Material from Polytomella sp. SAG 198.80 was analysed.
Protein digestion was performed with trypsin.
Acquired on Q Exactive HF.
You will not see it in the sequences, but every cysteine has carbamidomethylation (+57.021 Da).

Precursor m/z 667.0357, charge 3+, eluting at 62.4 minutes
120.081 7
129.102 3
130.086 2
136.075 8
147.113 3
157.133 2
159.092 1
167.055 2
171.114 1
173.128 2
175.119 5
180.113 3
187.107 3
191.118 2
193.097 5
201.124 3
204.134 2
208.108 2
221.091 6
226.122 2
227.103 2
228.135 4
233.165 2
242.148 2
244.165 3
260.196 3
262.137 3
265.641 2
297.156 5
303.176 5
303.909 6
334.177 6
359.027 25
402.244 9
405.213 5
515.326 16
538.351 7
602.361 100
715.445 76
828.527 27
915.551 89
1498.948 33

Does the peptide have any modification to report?
None to report.

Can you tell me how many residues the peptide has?
19 residues long.

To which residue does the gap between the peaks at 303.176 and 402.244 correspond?
The gap amounts to 99.068; the matching residue is valine (V) at residue mass 99.068.

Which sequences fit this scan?
GYLAALSASSYSLISLVQR, probability 99%

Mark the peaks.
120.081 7 ?
129.102 3 ?
130.086 2 ?
136.075 8 Imm-Y
147.113 3 ?
157.133 2 ?
159.092 1 ?
167.055 2 ?
171.114 1 ?
173.128 2 internal-LS-CO
175.119 5 y1
180.113 3 ?
187.107 3 ?
191.118 2 ?
193.097 5 a2
201.124 3 internal-LS
204.134 2 ?
208.108 2 ?
221.091 6 b2
226.122 2 ?
227.103 2 ?
228.135 4 internal-VQ
233.165 2 ?
242.148 2 ?
244.165 3 ?
260.196 3 ?
262.137 3 ?
265.641 2 ?
297.156 5 ?
303.176 5 y2
303.909 6 ?
334.177 6 b3
359.027 25 ?
402.244 9 y3
405.213 5 b4
515.326 16 y4
538.351 7 ?
602.361 100 y5
715.445 76 y6
828.527 27 y7
915.551 89 y8
1498.948 33 ?

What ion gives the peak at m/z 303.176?
The signal at m/z 303.176 corresponds to y2, namely the last 2 residues (QR), charge 1+.

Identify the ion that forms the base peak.
m/z 602.361, ion y5, the last 5 residues (SLVQR), charge 1+.